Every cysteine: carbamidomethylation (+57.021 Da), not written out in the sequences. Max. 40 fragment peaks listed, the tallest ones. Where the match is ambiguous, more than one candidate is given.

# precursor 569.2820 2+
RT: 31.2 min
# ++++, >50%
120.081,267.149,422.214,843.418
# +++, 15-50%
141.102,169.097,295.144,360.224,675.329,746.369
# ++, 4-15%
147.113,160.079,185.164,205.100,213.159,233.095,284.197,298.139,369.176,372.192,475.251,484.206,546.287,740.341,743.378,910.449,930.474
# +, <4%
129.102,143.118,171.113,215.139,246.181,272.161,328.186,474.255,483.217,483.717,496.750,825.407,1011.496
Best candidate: FFPAEAN(+0.98)GGVK
Confidence: 99%
PTMs: deamidation on N7 | Molecular formula: C53H76N12O16 | Theoretical neutral mass: 1136.5502 Da | Matched intensity: 81% | Neutral mass: 1136.549 Da | Order not fixed by the main ion series: none
Fragment annotation: 120.08 is Imm-F | 129.10 is y1-H2O+ | 141.10 is internal-PA-CO | 147.11 is y1+ | 169.10 is internal-PA | 246.18 is y2+ | 267.15 is a2+ | 295.14 is b2+ | 298.14 is internal-PAE | 360.22 is y4+ | 369.18 is internal-PAEA | 422.21 is y9++ | 475.25 is y5+ | 484.21 is internal-PAEAN(+0.98) | 546.29 is y6+ | 675.33 is y7+ | 746.37 is y8+ | 825.41 is y9-H2O+ | 843.42 is y9+

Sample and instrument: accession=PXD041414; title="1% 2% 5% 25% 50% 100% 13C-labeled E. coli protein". Species sampled: Escherichia coli. Sample details: material: cells; medium: M9 minimal medium with glucose; extract: TCA-acetone protein extract, FASP tryptic digest; treatment: 13C-glucose labelling; dose: 5% 13C atom abundance. The protease used was trypsin. These are HCD spectra acquired on Orbitrap Fusion.